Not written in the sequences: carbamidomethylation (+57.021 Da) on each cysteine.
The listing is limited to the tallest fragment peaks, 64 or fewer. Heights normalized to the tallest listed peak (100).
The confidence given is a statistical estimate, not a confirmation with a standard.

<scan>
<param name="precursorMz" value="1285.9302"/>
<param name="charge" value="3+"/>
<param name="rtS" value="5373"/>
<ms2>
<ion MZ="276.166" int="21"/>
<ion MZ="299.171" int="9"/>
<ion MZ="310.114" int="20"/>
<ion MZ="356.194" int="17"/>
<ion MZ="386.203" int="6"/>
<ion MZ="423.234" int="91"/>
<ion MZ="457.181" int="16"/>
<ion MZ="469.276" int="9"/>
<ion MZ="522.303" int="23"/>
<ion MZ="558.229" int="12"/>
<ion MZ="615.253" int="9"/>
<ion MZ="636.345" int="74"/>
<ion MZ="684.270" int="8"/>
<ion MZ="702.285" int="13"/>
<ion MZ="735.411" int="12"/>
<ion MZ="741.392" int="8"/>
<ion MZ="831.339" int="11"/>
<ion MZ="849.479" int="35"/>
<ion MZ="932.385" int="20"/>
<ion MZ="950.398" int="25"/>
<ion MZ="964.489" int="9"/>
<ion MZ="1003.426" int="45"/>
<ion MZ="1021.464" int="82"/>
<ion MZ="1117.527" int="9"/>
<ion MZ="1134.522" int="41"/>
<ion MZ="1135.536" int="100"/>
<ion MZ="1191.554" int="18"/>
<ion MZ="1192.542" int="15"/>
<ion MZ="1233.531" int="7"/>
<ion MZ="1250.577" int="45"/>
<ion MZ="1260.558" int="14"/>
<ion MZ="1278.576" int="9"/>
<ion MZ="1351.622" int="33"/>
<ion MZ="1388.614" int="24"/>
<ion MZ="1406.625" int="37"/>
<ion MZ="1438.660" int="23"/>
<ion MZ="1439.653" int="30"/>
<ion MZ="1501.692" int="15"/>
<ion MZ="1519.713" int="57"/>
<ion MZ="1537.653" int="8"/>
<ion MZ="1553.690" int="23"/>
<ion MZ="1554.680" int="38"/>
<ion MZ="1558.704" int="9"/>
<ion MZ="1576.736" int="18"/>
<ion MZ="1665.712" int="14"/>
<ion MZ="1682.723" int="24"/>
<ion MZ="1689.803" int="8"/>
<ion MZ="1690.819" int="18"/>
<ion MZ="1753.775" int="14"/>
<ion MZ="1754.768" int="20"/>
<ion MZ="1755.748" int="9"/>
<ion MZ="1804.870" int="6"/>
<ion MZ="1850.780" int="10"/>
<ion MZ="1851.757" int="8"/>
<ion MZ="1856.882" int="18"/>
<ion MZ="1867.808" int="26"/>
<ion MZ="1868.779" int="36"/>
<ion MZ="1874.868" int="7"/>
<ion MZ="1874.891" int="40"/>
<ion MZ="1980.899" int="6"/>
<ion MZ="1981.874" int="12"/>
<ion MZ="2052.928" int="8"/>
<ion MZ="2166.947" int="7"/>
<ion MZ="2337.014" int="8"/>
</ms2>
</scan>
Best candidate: DGHFTGSFTALGSQIGLNAIDAEDSTDNGDNVNVFTR (confidence 99%)
Molecular formula: C163H247N47O62
Precursor mass error: +1.8 ppm
Intensity explained: 83%
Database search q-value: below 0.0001
Residues whose order the peaks leave open: D1-H3, F8-T9, A10-L11, N28-G29, D30-N31, T36-R37
Marked peaks: 276.166 y2 | 423.234 y3 | 522.303 y4 | 636.345 y5 | 735.411 y6 | 964.489 y8 | 1135.536 y10 | 1250.577 y11 | 1351.622 y12 | 1438.660 y13 | 1553.690 y14 | 1682.723 y15 | 1753.775 y16 | 1868.779 y17 | 1981.874 y18 | 2052.928 y19 | 2166.947 y20 | 310.114 b3 | 457.181 b4 | 558.229 b5 | 615.253 b6 | 702.285 b7 | 950.398 b9 | 1134.522 b11 | 1191.554 b12 | 1278.576 b13 | 1406.625 b14 | 1519.713 b15 | 1576.736 b16 | 1689.803 b17 | 1874.891 b19 | 1117.527 y10-H2O | 1233.531 y11-NH3 | 1665.712 y15-NH3 | 1850.780 y17-H2O | 1851.757 y17-NH3 | 684.270 b7-H2O | 831.339 b8-H2O | 932.385 b9-H2O | 1003.426 b10-H2O | 1260.558 b13-H2O | 1388.614 b14-H2O | 1501.692 b15-H2O | 1856.882 b19-H2O | 299.171 internal QIG | 356.194 internal GLNA | 386.203 internal LGSQ | 1439.653 y13 13C | 1554.680 y14 13C | 1754.768 y16 13C

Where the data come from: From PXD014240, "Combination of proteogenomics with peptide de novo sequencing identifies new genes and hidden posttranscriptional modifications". The sample was sourced from Sordaria macrospora. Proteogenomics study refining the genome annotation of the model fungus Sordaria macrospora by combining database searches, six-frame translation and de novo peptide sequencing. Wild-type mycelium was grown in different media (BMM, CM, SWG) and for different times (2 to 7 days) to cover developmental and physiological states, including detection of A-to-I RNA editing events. Sample conditions: strain: R19027 (wild type); genotype: wild type; genome: PRJNA391581; material: mycelium; time: 7 days; medium: BMM liquid medium; method: trypsin digestion, pH 8. The protein sample was treated with trypsin for digestion.